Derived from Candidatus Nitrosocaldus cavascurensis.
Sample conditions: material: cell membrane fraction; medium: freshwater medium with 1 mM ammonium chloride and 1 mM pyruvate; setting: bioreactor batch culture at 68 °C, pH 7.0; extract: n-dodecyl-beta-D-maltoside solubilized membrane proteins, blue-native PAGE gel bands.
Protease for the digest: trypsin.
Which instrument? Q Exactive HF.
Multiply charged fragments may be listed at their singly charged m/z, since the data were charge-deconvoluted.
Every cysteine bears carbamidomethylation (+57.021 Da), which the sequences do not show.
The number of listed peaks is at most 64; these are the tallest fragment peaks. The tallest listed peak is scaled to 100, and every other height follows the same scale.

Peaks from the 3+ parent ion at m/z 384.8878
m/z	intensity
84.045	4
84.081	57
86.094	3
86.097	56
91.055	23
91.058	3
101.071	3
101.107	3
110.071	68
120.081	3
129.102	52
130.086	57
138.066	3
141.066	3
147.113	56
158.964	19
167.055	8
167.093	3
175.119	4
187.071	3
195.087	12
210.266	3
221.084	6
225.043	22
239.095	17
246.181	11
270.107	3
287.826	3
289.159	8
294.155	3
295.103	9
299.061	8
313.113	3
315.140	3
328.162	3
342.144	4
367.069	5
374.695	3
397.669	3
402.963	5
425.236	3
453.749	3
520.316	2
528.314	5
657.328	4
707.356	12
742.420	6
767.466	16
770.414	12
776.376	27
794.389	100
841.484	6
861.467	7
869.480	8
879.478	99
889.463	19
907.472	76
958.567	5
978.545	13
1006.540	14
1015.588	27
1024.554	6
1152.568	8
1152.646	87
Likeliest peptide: HGLGRGESIVK
Est. probability: 99%
Other possibilities: none
Modifications: none
Formula: C49H85N17O15
Calculated monoisotopic mass: 1151.6411 Da
Precursor mass error: +0.4 ppm
Taxon: Candidatus Nitrosocaldus
Precursor neutral mass: 1151.642 Da
Termini: one end was not made by the enzyme
Stretches of unproven order: L3-E7
Ion assignments:
Imm-E-H2O: 84.045
Imm-K-NH3: 84.081
Imm-L/I: 86.097
Imm-K: 101.107
Imm-H: 110.071
y1-H2O: 129.102
y1-NH3: 130.086
y1: 147.113
a2: 167.093
GE internal: 187.071
b2: 195.087
y2: 246.181
b7: 707.356
b8-H2O: 776.376
b8: 794.389
a9: 879.478
b9-H2O: 889.463
b9: 907.472
y9: 958.567
a10: 978.545
b10: 1006.540
y10: 1015.588
precursor: 1152.646